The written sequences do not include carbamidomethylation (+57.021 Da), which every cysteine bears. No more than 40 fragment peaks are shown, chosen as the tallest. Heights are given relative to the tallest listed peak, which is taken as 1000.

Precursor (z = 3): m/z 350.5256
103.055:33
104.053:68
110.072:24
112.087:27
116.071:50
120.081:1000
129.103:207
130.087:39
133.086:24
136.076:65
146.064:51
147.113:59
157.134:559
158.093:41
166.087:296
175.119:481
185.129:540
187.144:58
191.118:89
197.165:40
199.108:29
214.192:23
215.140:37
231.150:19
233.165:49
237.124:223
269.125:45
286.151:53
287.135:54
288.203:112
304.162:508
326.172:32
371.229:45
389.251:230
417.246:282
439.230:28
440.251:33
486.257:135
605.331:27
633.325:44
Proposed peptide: TIGVDFLER
Posterior probability: 99%
Modifications: none
Calculated monoisotopic mass: 1048.5553 Da
Backbone bonds with an ion: 6 of 8
From protein: Ras-related protein Rab-23 (Rab23, P35288)
Precursor neutral mass: 1048.555 Da
Residues the ladder does not order: T1-I2, G3-V4
Fragment matches:
112.087  immonium R-NH3
120.081  immonium F
158.093  y1-NH3
175.119  y1
187.144  a2
215.140  b2
286.151  y2-H2O
287.135  y2-NH3
304.162  y2
371.229  b4
417.246  y3
486.257  b5
605.331  a6
633.325  b6

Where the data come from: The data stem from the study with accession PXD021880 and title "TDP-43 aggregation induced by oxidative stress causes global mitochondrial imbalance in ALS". Organism: Mus musculus. Enzyme used for proteolysis: trypsin. Instrument | Q Exactive HF. Multiply charged fragments may be listed at their singly charged m/z, since the data were charge-deconvoluted.